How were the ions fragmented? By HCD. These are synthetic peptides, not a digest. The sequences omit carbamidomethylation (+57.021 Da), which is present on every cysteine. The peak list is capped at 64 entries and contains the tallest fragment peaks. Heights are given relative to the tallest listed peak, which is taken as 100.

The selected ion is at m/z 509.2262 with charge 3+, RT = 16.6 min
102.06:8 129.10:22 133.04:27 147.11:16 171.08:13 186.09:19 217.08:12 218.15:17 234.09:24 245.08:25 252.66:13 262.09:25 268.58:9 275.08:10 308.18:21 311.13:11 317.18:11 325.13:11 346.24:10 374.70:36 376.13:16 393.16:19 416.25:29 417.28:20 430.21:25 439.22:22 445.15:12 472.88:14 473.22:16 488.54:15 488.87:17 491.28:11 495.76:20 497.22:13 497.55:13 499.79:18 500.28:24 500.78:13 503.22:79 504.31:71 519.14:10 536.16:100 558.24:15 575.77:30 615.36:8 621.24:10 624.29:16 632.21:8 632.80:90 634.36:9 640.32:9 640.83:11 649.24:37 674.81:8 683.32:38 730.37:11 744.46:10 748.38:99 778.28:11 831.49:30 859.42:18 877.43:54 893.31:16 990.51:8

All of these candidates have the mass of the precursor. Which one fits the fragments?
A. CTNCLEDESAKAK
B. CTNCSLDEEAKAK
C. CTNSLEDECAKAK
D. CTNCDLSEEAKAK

CTNCLEDESAKAK (A). The counts of b and y ions that match are 22 for A, 12 for B, 9 for C and 12 for D.

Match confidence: 99%
Ions assigned:
102.06,E immonium
129.10,y1-H2O
133.04,a1
147.11,y1
217.08,internal ES
218.15,y2
234.09,a2
245.08,internal ED
252.66,y5++
262.09,b2
275.08,internal NC
308.18,y6-H2O++
317.18,y6++
346.24,y3
374.70,y7++
376.13,b3
417.28,y4
430.21,y8-H2O++
439.22,y8++
495.76,y9++
503.22,p-H2O+++
504.31,y5
519.14,b4-NH3
536.16,b4
575.77,y10++
621.24,a5
624.29,y11-NH3++
632.21,b5-NH3
632.80,y11++
649.24,b5
683.32,y12++
730.37,y7-H2O
748.38,y7
778.28,b6
859.42,y8-H2O
877.43,y8
893.31,b7
990.51,y9